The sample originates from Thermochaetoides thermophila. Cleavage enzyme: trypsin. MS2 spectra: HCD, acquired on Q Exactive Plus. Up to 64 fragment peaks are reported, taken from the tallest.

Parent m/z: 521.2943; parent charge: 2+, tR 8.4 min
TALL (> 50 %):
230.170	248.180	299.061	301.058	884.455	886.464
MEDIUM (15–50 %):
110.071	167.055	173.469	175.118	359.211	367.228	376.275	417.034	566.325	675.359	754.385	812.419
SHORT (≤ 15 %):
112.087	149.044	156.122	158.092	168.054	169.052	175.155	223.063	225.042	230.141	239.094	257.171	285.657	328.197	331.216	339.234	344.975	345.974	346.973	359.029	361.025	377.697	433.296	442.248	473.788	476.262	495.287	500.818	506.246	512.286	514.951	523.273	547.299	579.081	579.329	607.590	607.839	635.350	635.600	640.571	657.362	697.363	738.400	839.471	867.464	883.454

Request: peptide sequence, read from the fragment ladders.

Precursor record: m/z 521.2943 | charge 2+ | neutral mass 1040.574 Da.

The y-ion series, read from the C-terminus, with a start of 19.018 (water plus a proton):
y1 175.118: +156.100 = R
y? 476.262: +301.144 = a gap, not read here
y? 547.299: +71.037 = A
y? 675.359: +128.060 = maybe Q, or A + G; order not shown
The last y ion falls 366.22 short of MH+, which corresponds to H with the terminal +229.16

b fragments, read from the N-terminus, starting with one proton (1.007):
b1 367.228: +366.221 = H with the terminal +229.16
b? 495.287: +128.059 = maybe Q, or A + G; order not shown
b? 566.325: +71.038 = A
b? 697.363: +131.038 = M
b? 754.385: +57.022 = G
b? 867.464: +113.079 = L/I
MH+ less water exceeds the last b ion by 156.11, corresponding to R

That gives [+229.1629]-H(128.059 Da)AMGLR; these steps do not settle the rest. Mass does not tell L from I, so L stands for either.

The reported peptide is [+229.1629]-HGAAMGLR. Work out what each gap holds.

Gap 128.059 -> GA (128.059)
The peptide's calculated mass is 1040.575 Da.

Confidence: high
Peak identities: 110.07 [imm H] | 112.09 [imm R-NH3] | 158.09 [y1-NH3] | 175.12 [y1] | 230.17 [cleaved tag] | 328.20 [y3-NH3] | 339.23 [a1] | 367.23 [b1] | 377.70 [b6++] | 476.26 [y4] | 495.29 [b3] | 512.29 [p-H2O++] | 547.30 [y5] | 566.33 [b4] | 675.36 [y7] | 697.36 [b5] | 754.39 [b6] | 839.47 [a7] | 867.46 [b7]